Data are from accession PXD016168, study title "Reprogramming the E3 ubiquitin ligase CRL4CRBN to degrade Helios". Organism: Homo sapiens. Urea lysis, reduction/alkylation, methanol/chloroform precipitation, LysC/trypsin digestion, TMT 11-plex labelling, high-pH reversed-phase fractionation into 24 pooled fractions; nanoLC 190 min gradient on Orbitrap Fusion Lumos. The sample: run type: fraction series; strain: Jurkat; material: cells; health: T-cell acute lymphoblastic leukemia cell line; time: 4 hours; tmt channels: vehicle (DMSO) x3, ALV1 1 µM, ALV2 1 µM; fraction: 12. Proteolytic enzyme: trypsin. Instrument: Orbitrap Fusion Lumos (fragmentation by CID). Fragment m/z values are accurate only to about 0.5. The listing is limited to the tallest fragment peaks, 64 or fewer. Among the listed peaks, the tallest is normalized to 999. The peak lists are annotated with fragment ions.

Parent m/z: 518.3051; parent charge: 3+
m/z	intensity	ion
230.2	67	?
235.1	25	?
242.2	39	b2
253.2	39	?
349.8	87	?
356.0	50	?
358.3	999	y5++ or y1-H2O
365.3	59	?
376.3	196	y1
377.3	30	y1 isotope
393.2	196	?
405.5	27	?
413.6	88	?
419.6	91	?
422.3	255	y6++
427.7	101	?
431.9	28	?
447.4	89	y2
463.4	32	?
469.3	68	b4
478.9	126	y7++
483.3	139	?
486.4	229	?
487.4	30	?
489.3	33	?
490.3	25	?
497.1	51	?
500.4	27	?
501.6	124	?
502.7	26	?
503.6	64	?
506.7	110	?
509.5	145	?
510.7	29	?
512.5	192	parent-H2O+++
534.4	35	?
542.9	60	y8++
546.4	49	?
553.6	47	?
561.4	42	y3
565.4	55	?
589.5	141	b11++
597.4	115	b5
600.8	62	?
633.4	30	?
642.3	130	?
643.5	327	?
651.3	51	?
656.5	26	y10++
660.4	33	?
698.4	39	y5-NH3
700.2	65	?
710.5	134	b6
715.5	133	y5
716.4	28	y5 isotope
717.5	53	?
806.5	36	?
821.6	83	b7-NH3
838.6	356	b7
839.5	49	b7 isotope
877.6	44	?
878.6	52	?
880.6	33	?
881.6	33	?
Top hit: LQNLQLQPGNAK[TMT6plex] (99%)
Modified residues: a TMT 6/10/11-plex tag on K12
Share of listed intensity explained: 51%
Bond coverage: 8 of 11
Organism: Homo sapiens
Observed mass: 1551.893 Da